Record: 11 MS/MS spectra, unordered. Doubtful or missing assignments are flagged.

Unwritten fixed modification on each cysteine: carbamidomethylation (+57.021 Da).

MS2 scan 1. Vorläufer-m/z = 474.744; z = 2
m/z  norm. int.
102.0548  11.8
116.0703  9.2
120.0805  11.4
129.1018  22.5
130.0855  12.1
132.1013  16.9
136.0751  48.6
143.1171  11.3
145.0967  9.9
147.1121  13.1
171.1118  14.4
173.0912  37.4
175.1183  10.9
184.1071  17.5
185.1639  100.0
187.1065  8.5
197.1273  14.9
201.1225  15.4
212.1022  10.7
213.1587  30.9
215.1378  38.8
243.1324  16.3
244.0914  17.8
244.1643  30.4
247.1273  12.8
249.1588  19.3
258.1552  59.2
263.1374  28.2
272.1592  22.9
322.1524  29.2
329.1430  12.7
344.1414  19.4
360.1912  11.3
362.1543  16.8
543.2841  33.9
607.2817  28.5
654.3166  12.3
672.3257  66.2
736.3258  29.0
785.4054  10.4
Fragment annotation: 175.1183 -> y1, 322.1524 -> y2, 607.2817 -> y5, 736.3258 -> y6, 213.1587 -> b2, 258.1552 -> y2-CH4SO, 543.2841 -> y5-CH4SO, 672.3257 -> y6-CH4SO, 185.1639 -> a2, 102.0548 -> imm. E
Candidate peptides:
* VLEGIDM(+15.99)R - almost certain, 99%

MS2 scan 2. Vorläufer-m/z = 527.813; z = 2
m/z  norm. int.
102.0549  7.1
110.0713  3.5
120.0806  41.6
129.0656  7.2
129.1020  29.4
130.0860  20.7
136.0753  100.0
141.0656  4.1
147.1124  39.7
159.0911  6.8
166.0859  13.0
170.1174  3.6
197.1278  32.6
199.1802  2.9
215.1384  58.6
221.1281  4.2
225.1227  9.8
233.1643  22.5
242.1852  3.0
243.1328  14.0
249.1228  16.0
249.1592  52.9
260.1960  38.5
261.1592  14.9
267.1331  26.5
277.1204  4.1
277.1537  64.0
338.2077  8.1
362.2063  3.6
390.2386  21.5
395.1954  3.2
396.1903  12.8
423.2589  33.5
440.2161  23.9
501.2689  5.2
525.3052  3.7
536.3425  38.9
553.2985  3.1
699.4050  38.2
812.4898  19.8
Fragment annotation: 147.1124 -> y1, 260.1960 -> y2, 423.2589 -> y3, 536.3425 -> y4, 699.4050 -> y5, 812.4898 -> y6, 243.1328 -> b2, 129.1020 -> y1-H2O, 130.0860 -> y1-NH3, 242.1852 -> y2-H2O, 225.1227 -> b2-H2O, 338.2077 -> b3-H2O, 501.2689 -> b4-H2O, 102.0549 -> a1, 215.1384 -> a2, 249.1592 -> internal-LY-CO, 277.1537 -> internal-LY, 390.2386 -> internal-LLY, 440.2161 -> internal-YLY, 553.2985 -> internal-LYLY, 136.0753 -> imm. Y
Candidate peptides:
* ELLYLYLK - almost certain, 99%

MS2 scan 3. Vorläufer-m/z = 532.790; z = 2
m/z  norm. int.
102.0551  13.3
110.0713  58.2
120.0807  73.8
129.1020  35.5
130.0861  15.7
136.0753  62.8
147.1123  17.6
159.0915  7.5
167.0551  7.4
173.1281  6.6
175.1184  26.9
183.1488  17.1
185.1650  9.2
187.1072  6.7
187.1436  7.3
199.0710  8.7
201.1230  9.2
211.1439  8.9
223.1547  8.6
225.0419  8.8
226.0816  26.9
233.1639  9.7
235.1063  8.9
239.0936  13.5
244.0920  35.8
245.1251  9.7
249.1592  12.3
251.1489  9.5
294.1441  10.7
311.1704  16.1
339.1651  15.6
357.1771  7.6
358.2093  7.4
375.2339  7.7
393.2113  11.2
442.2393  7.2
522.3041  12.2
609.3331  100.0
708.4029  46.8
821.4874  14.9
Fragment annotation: 175.1184 -> y1, 375.2339 -> y3, 522.3041 -> y4, 609.3331 -> y5, 708.4029 -> y6, 821.4874 -> y7, 244.0920 -> b2, 357.1771 -> b3, 245.1251 -> y2-NH3, 358.2093 -> y3-NH3, 226.0816 -> b2-H2O, 339.1651 -> b3-H2O, 102.0551 -> a1, 173.1281 -> internal-IS-CO, 187.1072 -> internal-VS, 201.1230 -> internal-IS, 235.1063 -> internal-SF, 120.0807 -> imm. F
Candidate peptides:
* ENLVSFISR - almost certain, 99%

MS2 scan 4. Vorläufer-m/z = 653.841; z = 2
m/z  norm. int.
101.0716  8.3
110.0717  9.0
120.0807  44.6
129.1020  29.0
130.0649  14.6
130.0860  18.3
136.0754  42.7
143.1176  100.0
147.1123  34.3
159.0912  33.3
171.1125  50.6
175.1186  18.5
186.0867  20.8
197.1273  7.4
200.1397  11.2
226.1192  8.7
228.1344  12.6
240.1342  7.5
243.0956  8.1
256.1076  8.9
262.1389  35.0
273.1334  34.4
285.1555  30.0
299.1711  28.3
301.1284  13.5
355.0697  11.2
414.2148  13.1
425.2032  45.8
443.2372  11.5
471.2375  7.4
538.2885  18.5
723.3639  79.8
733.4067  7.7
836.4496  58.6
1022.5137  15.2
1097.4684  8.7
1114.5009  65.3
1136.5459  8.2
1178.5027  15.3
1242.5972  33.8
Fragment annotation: 147.1123 -> y1, 262.1389 -> y2, 425.2032 -> y3, 538.2885 -> y4, 723.3639 -> y6, 836.4496 -> y7, 171.1125 -> b2, 285.1555 -> b3, 471.2375 -> b4, 129.1020 -> y1-H2O, 130.0860 -> y1-NH3, 143.1176 -> a2, 443.2372 -> a4, 186.0867 -> internal-AN, 200.1397 -> internal-LN-CO, 228.1344 -> internal-LN, 273.1334 -> internal-NW-CO, 299.1711 -> internal-LAN, 301.1284 -> internal-NW, 414.2148 -> internal-LNW, 136.0754 -> imm. Y, 159.0912 -> imm. W
Candidate peptides:
* GLNWLANLYDK - almost certain, 99%

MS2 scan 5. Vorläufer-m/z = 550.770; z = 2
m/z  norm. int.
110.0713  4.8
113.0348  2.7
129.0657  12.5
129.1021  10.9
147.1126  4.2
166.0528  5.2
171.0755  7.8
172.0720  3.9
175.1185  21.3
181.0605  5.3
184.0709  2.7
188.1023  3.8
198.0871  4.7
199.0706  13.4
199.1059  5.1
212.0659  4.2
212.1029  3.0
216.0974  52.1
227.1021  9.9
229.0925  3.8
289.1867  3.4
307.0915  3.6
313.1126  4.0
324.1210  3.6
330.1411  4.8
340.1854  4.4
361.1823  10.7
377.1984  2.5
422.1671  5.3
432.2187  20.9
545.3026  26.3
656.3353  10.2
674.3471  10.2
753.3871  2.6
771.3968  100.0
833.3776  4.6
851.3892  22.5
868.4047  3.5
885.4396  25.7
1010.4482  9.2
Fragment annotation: 175.1185 -> y1, 361.1823 -> y3, 432.2187 -> y4, 545.3026 -> y5, 674.3471 -> y6, 771.3968 -> y7, 885.4396 -> y8, 216.0974 -> b2, 330.1411 -> b3, 656.3353 -> y6-H2O, 753.3871 -> y7-H2O, 377.1984 -> y7-H2O²⁺, 198.0871 -> b2-H2O, 199.0706 -> b2-NH3, 313.1126 -> b3-NH3, 188.1023 -> a2, 129.0657 -> internal-AG, 199.1059 -> internal-PE-CO, 212.1029 -> internal-NP, 227.1021 -> internal-PE, 229.0925 -> internal-NN, 340.1854 -> internal-PEL
Candidate peptides:
* TNNPELAGER - almost certain, 99%

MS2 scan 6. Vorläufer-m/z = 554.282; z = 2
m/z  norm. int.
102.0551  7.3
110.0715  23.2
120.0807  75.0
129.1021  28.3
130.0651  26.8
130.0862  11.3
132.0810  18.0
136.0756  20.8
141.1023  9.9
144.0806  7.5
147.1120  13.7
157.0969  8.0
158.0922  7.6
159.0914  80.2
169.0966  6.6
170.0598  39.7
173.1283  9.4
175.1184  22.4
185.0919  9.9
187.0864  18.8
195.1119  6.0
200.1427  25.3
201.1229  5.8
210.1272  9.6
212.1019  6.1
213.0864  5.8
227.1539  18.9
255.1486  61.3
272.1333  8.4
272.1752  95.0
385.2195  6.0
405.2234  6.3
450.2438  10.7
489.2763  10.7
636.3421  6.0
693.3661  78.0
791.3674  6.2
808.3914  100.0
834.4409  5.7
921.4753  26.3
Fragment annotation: 175.1184 -> y1, 489.2763 -> y4, 636.3421 -> y5, 693.3661 -> y6, 808.3914 -> y7, 921.4753 -> y8, 158.0922 -> y1-NH3, 272.1333 -> y2-NH3, 385.2195 -> y3-NH3, 791.3674 -> y7-NH3, 272.1752 -> a2, 173.1283 -> internal-SL-CO, 201.1229 -> internal-SL, 120.0807 -> imm. F, 159.0914 -> imm. W
Candidate peptides:
* WIDGFSLNR - almost certain, 99%

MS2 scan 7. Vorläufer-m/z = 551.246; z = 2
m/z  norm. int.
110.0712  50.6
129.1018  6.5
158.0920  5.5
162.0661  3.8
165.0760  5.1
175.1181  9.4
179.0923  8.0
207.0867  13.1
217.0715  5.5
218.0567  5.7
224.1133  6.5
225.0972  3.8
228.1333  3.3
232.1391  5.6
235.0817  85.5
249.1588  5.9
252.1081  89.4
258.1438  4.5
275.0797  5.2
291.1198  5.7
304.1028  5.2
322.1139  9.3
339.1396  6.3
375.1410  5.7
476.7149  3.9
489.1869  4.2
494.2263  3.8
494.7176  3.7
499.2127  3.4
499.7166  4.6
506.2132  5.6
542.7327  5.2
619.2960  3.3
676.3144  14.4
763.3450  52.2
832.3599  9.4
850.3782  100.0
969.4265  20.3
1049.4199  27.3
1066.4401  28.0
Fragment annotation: 175.1181 -> y1, 232.1391 -> y2, 506.2132 -> y4, 619.2960 -> y5, 676.3144 -> y6, 763.3450 -> y7, 850.3782 -> y8, 494.2263 -> y9²⁺, 252.1081 -> b2, 339.1396 -> b3, 158.0920 -> y1-NH3, 375.1410 -> y3-NH3, 489.1869 -> y4-NH3, 969.4265 -> y9-H2O, 235.0817 -> b2-NH3, 322.1139 -> b3-NH3, 224.1133 -> a2, 542.7327 -> parent-NH3²⁺, 207.0867 -> internal-HS-H2O, 218.0567 -> internal-CG, 225.0972 -> internal-HS, 228.1333 -> internal-LN, 258.1438 -> internal-SGL, 275.0797 -> internal-NC, 110.0712 -> imm. H
Candidate peptides:
* NHSSGLNCGR - almost certain, 99%

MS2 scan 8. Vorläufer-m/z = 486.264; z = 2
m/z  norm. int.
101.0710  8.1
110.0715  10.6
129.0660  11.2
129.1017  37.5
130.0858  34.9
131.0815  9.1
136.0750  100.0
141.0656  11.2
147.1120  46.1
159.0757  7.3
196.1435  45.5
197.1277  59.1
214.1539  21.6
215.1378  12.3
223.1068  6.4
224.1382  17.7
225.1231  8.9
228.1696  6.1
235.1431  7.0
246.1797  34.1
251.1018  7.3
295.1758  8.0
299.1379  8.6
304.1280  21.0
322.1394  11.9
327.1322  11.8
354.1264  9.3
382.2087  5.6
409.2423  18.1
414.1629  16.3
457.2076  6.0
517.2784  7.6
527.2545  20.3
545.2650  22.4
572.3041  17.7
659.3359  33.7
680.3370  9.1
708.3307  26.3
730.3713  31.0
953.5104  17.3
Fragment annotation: 147.1120 -> y1, 246.1797 -> y2, 409.2423 -> y3, 572.3041 -> y4, 659.3359 -> y5, 730.3713 -> y6, 129.1017 -> y1-H2O, 130.0858 -> y1-NH3, 228.1696 -> y2-H2O, 224.1382 -> b2-H2O, 225.1231 -> b2-NH3, 295.1758 -> b3-H2O, 382.2087 -> b4-H2O, 545.2650 -> b5-H2O, 708.3307 -> b6-H2O, 101.0710 -> a1, 214.1539 -> a2, 131.0815 -> internal-AS-CO, 141.0656 -> internal-AS-H2O, 159.0757 -> internal-AS, 223.1068 -> internal-SY-CO, 251.1018 -> internal-SY, 299.1379 -> internal-YY-CO, 304.1280 -> internal-ASY-H2O, 322.1394 -> internal-ASY, 327.1322 -> internal-YY, 414.1629 -> internal-SYY, 136.0750 -> imm. Y
Candidate peptides:
* QLASYYVK - almost certain, 99%

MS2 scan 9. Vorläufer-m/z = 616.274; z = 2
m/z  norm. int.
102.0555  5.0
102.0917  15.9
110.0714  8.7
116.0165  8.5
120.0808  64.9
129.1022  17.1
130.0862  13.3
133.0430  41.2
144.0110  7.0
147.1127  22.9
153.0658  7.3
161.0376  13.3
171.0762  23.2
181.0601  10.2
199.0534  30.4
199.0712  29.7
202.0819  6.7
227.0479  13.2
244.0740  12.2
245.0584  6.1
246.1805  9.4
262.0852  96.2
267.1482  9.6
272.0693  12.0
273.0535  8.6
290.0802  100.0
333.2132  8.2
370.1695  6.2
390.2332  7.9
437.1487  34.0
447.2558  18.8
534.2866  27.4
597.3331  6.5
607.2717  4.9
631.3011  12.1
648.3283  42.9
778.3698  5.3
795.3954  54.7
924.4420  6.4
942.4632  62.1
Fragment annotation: 147.1127 -> y1, 246.1805 -> y2, 333.2132 -> y3, 390.2332 -> y4, 447.2558 -> y5, 795.3954 -> y8, 942.4632 -> y9, 290.0802 -> b2, 437.1487 -> b3, 129.1022 -> y1-H2O, 130.0862 -> y1-NH3, 778.3698 -> y8-NH3, 272.0693 -> b2-H2O, 133.0430 -> a1, 262.0852 -> a2, 607.2717 -> parent-H2O²⁺, 202.0819 -> internal-GGS, 102.0555 -> imm. E, 120.0808 -> imm. F
Candidate peptides:
* CEFYNAGGSVK - more likely than not, 65%
* CEYFNAGGSVK - less likely, 10%

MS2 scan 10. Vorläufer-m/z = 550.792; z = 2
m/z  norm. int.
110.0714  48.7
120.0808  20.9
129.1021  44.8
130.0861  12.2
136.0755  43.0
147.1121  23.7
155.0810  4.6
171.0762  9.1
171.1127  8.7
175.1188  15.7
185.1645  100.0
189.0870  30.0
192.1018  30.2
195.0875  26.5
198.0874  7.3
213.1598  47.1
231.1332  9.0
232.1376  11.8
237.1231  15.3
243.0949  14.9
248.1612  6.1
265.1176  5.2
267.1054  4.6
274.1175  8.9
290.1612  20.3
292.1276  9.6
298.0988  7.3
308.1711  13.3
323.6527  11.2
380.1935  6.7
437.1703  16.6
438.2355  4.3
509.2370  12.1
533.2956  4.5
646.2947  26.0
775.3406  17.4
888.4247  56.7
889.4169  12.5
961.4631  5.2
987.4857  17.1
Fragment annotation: 147.1121 -> y1, 248.1612 -> y2, 509.2370 -> y4, 646.2947 -> y5, 323.6527 -> y5²⁺, 775.3406 -> y6, 888.4247 -> y7, 987.4857 -> y8, 213.1598 -> b2, 129.1021 -> y1-H2O, 130.0861 -> y1-NH3, 231.1332 -> y2-NH3, 185.1645 -> a2, 298.0988 -> internal-HC, 380.1935 -> internal-LEH, 110.0714 -> imm. H
Candidate peptides:
* IVLEHCTTK - almost certain, 99%

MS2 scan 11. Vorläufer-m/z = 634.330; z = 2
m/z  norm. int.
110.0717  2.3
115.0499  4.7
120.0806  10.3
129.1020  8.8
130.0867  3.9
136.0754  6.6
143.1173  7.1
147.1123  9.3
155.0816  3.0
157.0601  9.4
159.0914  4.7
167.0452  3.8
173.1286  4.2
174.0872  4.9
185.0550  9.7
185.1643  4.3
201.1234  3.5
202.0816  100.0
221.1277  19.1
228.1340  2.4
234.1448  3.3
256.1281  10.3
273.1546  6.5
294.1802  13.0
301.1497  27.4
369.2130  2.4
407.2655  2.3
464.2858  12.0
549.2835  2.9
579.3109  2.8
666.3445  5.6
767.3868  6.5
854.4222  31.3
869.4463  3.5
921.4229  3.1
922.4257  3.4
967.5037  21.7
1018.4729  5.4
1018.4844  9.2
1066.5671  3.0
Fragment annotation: 147.1123 -> y1, 294.1802 -> y2, 407.2655 -> y3, 464.2858 -> y4, 579.3109 -> y5, 666.3445 -> y6, 767.3868 -> y7, 854.4222 -> y8, 967.5037 -> y9, 1066.5671 -> y10, 202.0816 -> b2, 301.1497 -> b3, 129.1020 -> y1-H2O, 130.0867 -> y1-NH3, 185.0550 -> b2-NH3, 174.0872 -> a2, 273.1546 -> a3, 173.1286 -> internal-LS-CO, 201.1234 -> internal-LS, 120.0806 -> imm. F
Candidate peptides:
* SNVLSTSDGLFK - almost certain, 99%

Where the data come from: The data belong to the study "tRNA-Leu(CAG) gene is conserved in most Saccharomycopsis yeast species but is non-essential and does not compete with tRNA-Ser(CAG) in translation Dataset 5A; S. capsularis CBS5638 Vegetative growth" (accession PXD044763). The sample under study is from Saccharomycopsis capsularis. The protease here was trypsin. Recorded on Q Exactive. The software merged each recognised isotope cluster into one peak at charge 1.